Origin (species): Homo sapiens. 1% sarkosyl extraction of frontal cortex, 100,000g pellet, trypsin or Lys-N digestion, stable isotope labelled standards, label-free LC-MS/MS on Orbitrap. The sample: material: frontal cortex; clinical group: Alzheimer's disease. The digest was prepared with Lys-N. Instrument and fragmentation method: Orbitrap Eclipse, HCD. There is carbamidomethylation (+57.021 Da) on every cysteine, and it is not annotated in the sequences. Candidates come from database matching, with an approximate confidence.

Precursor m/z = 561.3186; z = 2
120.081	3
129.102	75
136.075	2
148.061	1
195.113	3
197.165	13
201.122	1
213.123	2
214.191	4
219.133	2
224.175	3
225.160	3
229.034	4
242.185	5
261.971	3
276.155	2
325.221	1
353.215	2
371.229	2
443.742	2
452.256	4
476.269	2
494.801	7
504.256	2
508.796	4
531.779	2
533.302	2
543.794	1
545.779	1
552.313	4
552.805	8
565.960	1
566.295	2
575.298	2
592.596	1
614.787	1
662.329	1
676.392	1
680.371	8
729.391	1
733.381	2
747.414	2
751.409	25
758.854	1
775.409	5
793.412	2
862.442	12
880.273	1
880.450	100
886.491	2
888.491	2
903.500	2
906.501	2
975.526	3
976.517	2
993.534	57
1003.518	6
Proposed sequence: KIEAFRASLS (very high, 99%)
Mods: none; Elemental formula: C50H84N14O15; Matched intensity: 62%; Bonds covered: 7 of 9; Stretches of unproven order: R6-S8
Identified fragments: 120.081 = imm. F | 201.122 = y2-18 | 214.191 = a2 | 219.133 = y2 | 224.175 = b2-18 | 225.160 = b2-17 | 242.185 = b2 | 353.215 = b3-18 | 371.229 = b3 | 443.742 = b8-17^2 | 452.256 = b8^2 | 504.256 = int(EAFR) | 508.796 = b9^2 | 533.302 = y5 | 552.313 = p-18^2 | 552.805 = p-17^2 | 680.371 = y6 | 751.409 = y7 | 862.442 = y8-18 | 880.450 = y8 | 903.500 = b8 | 975.526 = y9-18 | 993.534 = y9